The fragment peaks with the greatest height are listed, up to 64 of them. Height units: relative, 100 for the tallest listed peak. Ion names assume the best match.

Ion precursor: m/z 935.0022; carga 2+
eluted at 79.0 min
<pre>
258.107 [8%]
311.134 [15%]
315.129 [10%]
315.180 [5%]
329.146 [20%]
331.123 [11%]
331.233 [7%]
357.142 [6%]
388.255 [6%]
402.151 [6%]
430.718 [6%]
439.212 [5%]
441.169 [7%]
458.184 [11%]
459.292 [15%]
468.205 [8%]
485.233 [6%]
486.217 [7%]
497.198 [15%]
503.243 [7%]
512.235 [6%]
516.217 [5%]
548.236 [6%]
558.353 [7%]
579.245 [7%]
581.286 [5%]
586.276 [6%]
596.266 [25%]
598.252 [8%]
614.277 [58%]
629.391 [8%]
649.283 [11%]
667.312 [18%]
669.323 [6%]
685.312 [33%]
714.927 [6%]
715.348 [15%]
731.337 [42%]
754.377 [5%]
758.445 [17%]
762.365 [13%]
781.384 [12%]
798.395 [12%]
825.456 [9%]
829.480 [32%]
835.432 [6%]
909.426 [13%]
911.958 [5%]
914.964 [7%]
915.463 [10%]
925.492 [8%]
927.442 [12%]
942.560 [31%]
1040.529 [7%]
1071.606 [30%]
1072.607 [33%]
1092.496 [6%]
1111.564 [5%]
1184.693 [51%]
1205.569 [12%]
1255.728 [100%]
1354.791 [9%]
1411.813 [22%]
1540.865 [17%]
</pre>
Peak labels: internal-QE = 258.107, b3-H2O+ = 311.134, internal-QEG = 315.129, b3+ = 329.146, y3+ = 331.233, y4+ = 388.255, b4-NH3+ = 441.169, b4+ = 458.184, y5+ = 459.292, b5-H2O+ = 497.198, y6+ = 558.353, b6-H2O+ = 596.266, b6+ = 614.277, y7+ = 629.391, b7-H2O+ = 667.312, b7+ = 685.312, y8+ = 758.445, b8-NH3+ = 781.384, b8+ = 798.395, y9+ = 829.480, b9-H2O+ = 909.426, b9+ = 927.442, y10+ = 942.560, b10+ = 1040.529, y11+ = 1071.606, y11+ 13C = 1072.607, b11+ = 1111.564, y12+ = 1184.693, y13+ = 1255.728, y14+ = 1354.791, y15+ = 1411.813, y16+ = 1540.865
Call: EAQEGVAIEIAEAVAGALK
Confidence in the match: 99%
Molecular formula: C81H137N21O29; Theoretical neutral mass: 1867.9891 Da; Error: +0.4 ppm; Share of listed intensity explained: 71%; Source protein: D-3-phosphoglycerate dehydrogenase 2, chloroplastic (PGDH2, O04130); Taxon: Arabidopsis thaliana; Observed mass: 1867.990 Da
Apparently also in the isolation window: FVEGDTITGGDLYATVFENTLMNHLVALPPDAMGK, 4+, precursor 934.97. Ions: b5+ = 548.236, b6+ = 649.283, y7+ = 715.348, b7+ = 762.365, b12+ = 1205.569

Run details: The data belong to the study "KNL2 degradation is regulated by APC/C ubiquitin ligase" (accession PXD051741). Species: Arabidopsis thaliana. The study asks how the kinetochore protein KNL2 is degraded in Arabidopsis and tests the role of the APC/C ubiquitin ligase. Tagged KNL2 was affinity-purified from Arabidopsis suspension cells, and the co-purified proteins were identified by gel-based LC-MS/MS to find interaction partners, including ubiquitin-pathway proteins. GS-tagged KNL2 was affinity-purified on IgG magnetic beads from PSB-D cell extracts, separated by SDS-PAGE, and the gel lanes were sliced and digested in-gel with trypsin. Peptides were run on a C18 nanoLC coupled to a maXis plus UHR-QTOF with DDA and CID. Sample details: extract: IgG bead affinity purification, in-gel tryptic digest. Digestion of the proteins employed trypsin. Tandem mass spectra were obtained on maXis.